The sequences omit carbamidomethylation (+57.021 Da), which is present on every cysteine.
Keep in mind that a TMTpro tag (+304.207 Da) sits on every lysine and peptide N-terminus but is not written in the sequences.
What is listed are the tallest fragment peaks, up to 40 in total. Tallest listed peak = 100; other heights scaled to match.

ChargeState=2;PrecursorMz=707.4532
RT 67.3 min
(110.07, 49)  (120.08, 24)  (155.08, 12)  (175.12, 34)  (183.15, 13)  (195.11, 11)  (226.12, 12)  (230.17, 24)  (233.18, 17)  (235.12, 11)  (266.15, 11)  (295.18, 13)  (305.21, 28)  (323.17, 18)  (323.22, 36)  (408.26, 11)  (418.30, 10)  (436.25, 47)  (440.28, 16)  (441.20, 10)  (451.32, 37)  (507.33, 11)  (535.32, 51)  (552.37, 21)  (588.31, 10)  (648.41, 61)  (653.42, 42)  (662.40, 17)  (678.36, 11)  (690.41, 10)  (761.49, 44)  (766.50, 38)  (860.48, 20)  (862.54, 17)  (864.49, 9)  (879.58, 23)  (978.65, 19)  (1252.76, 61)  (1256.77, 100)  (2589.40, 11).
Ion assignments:
y(1) +K	451.32
y(2) +T	552.37
y(3) +T	653.42
y(4) +I	766.50
y(5) +L	879.58
y(6) +V	978.65
b(1) +M	436.25
b(2) +V	535.32
b(3) +L	648.41
b(4) +I	761.49
b(5) +T	862.54
a(1)	408.26
a(2)	507.33
whole tag	305.21
Candidates, best first:
  MVLITTK: 90%
  MVIITTK: 10%
Modified residues: only the fixed ones
Formula: C52[13C]14H118N10[15N]4O16S
Theoretical neutral mass: 1412.8922 Da
Precursor error: -0.3 ppm
Matched intensity: 44%
Cleavages seen: 6 of 6
Order taken from the database: none

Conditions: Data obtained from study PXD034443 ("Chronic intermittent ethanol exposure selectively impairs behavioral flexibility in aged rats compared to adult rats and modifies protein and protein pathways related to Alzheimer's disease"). The sample was taken from Rattus norvegicus. The sample was digested using trypsin. The mass spectrometer used for acquisition was Q Exactive HF.